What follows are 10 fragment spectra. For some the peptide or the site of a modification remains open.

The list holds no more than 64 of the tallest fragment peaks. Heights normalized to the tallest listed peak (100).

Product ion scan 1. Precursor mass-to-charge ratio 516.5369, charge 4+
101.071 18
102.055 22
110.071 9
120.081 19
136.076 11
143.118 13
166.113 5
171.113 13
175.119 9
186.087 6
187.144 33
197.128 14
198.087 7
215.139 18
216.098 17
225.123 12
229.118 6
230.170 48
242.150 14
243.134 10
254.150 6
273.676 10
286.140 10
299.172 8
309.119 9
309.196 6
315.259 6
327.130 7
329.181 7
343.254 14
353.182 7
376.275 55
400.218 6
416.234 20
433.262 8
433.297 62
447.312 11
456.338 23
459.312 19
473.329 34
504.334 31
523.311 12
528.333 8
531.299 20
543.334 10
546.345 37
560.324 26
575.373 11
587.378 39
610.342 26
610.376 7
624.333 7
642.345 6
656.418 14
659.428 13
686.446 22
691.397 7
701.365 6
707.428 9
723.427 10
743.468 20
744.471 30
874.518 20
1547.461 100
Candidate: TLQGLEIELQSQLSM(ox)K(tmt) [0.70]; or TIQGLEIELQSQLSM(ox)K(tmt) [0.20]
Leucine and isoleucine cannot be told apart here.
Fragment matches for the leading candidate: 376.275: y(1) | 230.170: tag ion | 546.345: y(3)-CH4SO | 187.144: a(2) | 610.342: y(3) | 102.055: immonium E | 874.518: y(6)-CH4SO | 459.312: y(2)-CH4SO | 101.071: immonium Q | 215.139: b(2) | 197.128: b(2)-H2O | 659.428: y(4)-CH4SO | 523.311: y(2) | 723.427: y(4) | 624.333: b(6)-H2O | 642.345: b(6) | 400.218: b(4)

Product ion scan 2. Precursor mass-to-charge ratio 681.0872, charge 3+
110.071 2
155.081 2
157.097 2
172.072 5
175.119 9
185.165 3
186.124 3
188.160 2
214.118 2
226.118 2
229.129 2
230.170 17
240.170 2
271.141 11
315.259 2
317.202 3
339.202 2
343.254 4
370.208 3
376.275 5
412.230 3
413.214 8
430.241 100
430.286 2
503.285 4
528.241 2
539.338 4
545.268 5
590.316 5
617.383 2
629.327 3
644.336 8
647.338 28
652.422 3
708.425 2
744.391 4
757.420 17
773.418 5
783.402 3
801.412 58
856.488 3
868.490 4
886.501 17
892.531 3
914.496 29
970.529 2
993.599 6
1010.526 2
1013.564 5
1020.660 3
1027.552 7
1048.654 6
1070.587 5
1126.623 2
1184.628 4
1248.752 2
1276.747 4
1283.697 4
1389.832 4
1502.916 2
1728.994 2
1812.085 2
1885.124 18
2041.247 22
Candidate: (tmt)-SLFGGK(tmt)PMIIYK(tmt) [0.90]
Fragment matches: 2041.247: prec | 230.170: tag ion | 1048.654: b(6) | 993.599: y(6) | 376.275: y(1) | 1276.747: b(8) | 539.338: y(2) | 1389.832: b(9) | 317.202: b(1) | 652.422: y(3) | 1020.660: a(6) | 430.286: b(2) | 1248.752: a(8) | 1502.916: b(10)

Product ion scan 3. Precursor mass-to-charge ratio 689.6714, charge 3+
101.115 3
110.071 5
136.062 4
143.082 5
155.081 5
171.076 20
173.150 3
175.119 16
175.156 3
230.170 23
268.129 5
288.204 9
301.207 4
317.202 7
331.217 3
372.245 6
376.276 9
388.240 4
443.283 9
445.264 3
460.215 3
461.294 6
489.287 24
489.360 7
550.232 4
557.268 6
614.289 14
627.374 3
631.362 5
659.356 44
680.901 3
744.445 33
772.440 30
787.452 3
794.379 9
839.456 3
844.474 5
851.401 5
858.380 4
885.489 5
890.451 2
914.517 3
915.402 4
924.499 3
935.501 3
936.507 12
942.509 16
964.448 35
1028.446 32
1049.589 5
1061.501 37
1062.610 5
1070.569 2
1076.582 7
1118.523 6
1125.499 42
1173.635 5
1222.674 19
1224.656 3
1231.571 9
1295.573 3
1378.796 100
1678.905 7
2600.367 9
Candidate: (tmt)-TGTP(ox)GLP(ox)GPP(ox)GPM(ox)GPP(ox)GDR [0.60]; or (tmt)-TGTP(ox)GLP(ox)GPP(ox)GP(ox)MGPP(ox)GDR [0.10]
The site of the modification is ambiguous.
Fragment matches for the leading candidate: 659.356: b(5) | 1125.499: y(11) | 1061.501: y(11)-CH4SO | 964.448: y(10)-CH4SO | 744.445: a(6) | 1028.446: y(10) | 772.440: b(6) | 489.287: b(3) | 230.170: tag ion | 942.509: b(8) | 175.119: y(1) | 614.289: y(6) | 794.379: y(8)-CH4SO | 1231.571: y(13)-CH4SO | 1118.523: y(12)-CH4SO | 461.294: a(3) | 557.268: y(5) | 851.401: y(9)-CH4SO | 268.129: internal P(ox)GP | 631.362: a(5) | 885.489: b(7) | 388.240: b(2) | 915.402: y(9) | 858.380: y(8) | 460.215: y(4) | 924.499: b(8)-H2O | 1295.573: y(13) | 331.217: b(1) | 914.517: a(8)

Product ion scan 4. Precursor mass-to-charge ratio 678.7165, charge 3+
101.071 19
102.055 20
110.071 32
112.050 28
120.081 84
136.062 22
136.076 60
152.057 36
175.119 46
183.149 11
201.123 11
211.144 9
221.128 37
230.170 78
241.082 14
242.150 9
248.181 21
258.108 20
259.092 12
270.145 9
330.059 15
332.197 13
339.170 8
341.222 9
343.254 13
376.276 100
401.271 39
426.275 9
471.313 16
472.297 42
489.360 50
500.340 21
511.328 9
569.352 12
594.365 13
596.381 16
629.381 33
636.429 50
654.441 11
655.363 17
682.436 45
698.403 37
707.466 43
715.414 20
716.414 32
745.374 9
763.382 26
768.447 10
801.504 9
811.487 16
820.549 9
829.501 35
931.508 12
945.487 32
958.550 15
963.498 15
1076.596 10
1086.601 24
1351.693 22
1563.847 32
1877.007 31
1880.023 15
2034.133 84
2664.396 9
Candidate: (tmt)-LEPLFEQYINNLRR [0.99]
Fragment matches: 2034.133: prec | 120.081: immonium F | 230.170: tag ion | 136.076: immonium Y | 175.119: y(1) | 682.436: b(4) | 472.297: b(2) | 829.501: b(5) | 1086.601: b(7) | 102.055: immonium E | 101.071: immonium Q | 655.363: y(5)-NH3 | 811.487: b(5)-H2O | 958.550: b(6) | 343.254: b(1) | 569.352: b(3) | 931.508: y(7)-NH3 | 654.441: a(4) | 768.447: y(6)-NH3 | 1076.596: y(8) | 801.504: a(5)

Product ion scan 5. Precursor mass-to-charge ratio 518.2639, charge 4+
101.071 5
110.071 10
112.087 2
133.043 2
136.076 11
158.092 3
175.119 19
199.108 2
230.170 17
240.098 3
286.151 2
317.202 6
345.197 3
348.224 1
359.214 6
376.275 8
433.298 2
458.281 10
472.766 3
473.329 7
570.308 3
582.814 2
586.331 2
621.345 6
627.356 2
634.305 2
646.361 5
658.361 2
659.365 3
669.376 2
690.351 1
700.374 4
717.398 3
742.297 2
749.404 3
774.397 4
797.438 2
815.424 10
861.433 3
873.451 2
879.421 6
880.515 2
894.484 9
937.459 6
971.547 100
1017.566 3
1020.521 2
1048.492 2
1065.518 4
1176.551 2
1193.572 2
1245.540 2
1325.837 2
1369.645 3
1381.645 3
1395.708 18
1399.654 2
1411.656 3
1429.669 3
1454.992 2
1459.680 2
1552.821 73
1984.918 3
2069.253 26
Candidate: (tmt)-EVYQQQQYGSGGR(me)GNR [0.70]
Fragment matches: 175.119: y(1) | 230.170: tag ion | 136.076: immonium Y | 458.281: b(2) | 621.345: b(3) | 937.459: y(9) | 359.214: b(1) | 101.071: immonium Q | 774.397: y(8) | 1065.518: y(10) | 158.092: y(1)-NH3 | 749.404: b(4) | 1193.572: y(11) | 112.087: immonium R-NH3 | 1176.551: y(11)-NH3 | 1048.492: y(10)-NH3

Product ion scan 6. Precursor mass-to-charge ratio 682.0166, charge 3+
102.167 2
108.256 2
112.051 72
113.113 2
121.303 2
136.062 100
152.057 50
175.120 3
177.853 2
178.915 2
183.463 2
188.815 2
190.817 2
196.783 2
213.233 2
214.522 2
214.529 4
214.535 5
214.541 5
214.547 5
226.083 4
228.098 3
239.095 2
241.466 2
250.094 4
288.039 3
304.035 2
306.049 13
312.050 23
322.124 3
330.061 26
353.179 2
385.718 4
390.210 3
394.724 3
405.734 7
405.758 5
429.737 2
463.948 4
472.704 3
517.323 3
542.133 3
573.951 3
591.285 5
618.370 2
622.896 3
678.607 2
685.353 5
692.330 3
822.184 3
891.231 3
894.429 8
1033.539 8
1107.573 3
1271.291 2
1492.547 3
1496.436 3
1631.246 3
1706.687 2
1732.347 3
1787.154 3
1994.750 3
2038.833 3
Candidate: (tmt)-SVTTTSSASVTTTSNASGR [0.90]
Fragment matches: 1033.539: b(9)-H2O | 894.429: y(9) | 591.285: y(6) | 390.210: y(4) | 517.323: b(3) | 175.120: y(1) | 692.330: y(7) | 618.370: b(4)

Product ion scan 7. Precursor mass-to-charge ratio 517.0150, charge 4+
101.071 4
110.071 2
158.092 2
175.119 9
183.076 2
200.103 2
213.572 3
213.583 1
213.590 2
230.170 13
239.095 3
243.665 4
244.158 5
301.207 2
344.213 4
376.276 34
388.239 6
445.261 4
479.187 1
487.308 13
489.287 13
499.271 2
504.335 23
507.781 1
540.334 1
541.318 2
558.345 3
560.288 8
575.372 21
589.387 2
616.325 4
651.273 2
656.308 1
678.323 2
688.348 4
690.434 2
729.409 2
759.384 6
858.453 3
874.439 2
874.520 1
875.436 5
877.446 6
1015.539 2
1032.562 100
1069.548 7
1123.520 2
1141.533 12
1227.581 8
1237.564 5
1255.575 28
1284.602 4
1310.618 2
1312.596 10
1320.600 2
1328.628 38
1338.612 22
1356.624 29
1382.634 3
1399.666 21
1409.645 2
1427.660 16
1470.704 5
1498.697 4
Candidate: (tmt)-NTDQATMPDNTAAQK(tmt) with an M+1 precursor [0.85]; or (tmt)-NTDQATMPDN(deam)TAAQK(tmt) [0.15]
The extra dalton could be deamidation or an isotope peak.
Fragment matches for the leading candidate: 376.276: y(1) | 504.335: y(2) | 575.372: y(3) | 230.170: tag ion | 487.308: y(2)-NH3 | 560.288: b(3) | 759.384: b(5) | 244.158: y(2)-NH3^2 | 688.348: b(4) | 344.213: b(1) | 101.071: immonium Q | 445.261: b(2) | 558.345: y(3)-NH3

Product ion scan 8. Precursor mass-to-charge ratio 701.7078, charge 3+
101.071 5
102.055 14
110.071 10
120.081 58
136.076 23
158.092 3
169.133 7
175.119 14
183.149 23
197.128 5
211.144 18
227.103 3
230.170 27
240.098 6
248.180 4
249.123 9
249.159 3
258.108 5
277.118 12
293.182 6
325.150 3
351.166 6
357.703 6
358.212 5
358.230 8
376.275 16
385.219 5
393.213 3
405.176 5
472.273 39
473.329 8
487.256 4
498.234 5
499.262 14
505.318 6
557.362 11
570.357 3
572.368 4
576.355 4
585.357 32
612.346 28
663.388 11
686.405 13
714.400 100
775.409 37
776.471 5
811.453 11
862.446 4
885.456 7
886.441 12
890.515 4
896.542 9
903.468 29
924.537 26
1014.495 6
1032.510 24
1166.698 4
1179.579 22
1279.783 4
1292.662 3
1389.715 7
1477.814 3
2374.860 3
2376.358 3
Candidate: (tmt)-QNLEPLFEQYINN(-nh3)LR [0.45]; or (tmt)-QNLEPLFEQYIN(-nh3)NLR [0.25]
The site of the modification is ambiguous.
Fragment matches for the leading candidate: 714.400: b(4) | 120.081: immonium F | 472.273: b(2) | 775.409: y(6) | 585.357: b(3) | 903.468: y(7) | 612.346: y(5) | 230.170: tag ion | 924.537: b(6) | 1032.510: y(8) | 136.076: immonium Y | 183.149: internal PL-CO | 1179.579: y(9) | 211.144: internal PL | 175.119: y(1) | 102.055: immonium E | 499.262: y(4) | 686.405: a(4) | 886.441: y(7)-NH3 | 277.118: internal FE | 811.453: b(5) | 557.362: a(3) | 896.542: a(6) | 249.123: internal FE-CO | 358.230: b(1) | 1389.715: y(11) | 240.098: internal EQ-H2O | 1014.495: y(8)-H2O | 358.212: internal PLF | 405.176: internal FEQ | 101.071: immonium Q | 385.219: y(3) | 258.108: internal EQ | 487.256: internal EPLF | 227.103: internal EP | 325.150: internal INN(-nh3) | 1292.662: y(10) | 158.092: y(1)-NH3

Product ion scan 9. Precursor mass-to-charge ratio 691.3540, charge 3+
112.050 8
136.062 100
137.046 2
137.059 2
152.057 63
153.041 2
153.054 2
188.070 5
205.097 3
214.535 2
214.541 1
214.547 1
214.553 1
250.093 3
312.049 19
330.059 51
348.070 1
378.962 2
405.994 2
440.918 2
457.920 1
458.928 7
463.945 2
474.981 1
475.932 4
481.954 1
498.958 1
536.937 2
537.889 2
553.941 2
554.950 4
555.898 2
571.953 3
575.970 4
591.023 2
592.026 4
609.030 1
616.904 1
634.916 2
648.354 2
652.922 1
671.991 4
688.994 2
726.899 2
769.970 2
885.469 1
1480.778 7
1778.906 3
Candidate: (tmt)-GQNRPGVQTQGQATGSAW [0.60]
Fragment matches: 1480.778: b(12) | 205.097: y(1) | 1778.906: b(16)-H2O | 648.354: b(10)^2

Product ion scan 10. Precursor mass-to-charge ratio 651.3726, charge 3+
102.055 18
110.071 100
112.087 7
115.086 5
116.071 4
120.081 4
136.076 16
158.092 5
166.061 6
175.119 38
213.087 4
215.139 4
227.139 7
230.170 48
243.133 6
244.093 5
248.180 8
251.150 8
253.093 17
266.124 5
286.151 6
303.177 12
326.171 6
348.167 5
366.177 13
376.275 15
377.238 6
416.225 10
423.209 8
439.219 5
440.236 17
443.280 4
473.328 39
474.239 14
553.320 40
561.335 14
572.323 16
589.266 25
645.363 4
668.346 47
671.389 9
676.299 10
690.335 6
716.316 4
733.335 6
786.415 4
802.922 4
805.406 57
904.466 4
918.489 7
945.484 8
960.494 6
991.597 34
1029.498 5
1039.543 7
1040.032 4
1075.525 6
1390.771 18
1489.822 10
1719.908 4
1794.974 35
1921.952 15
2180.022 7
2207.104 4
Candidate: (tmt)-FK(tmt)AADLNGDLTATR with an M+1 precursor [0.75]
Fragment matches: 230.170: tag ion | 175.119: y(1) | 991.597: b(5) | 1390.771: b(9) | 561.335: y(5) | 112.087: immonium R-NH3 | 377.238: b(1) | 158.092: y(1)-NH3 | 120.081: immonium F | 645.363: prec-NH3^3

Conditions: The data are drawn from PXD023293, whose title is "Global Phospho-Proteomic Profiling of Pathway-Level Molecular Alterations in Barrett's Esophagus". Sampled organism(s): Homo sapiens. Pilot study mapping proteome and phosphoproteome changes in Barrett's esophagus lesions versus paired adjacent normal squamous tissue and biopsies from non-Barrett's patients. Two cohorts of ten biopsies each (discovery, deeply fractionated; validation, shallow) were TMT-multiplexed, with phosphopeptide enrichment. Digestion: trypsin. Spectra from Q Exactive HF-X. These are deconvoluted peaks, so an ion of higher charge, the precursor included, can appear at its 1+ m/z.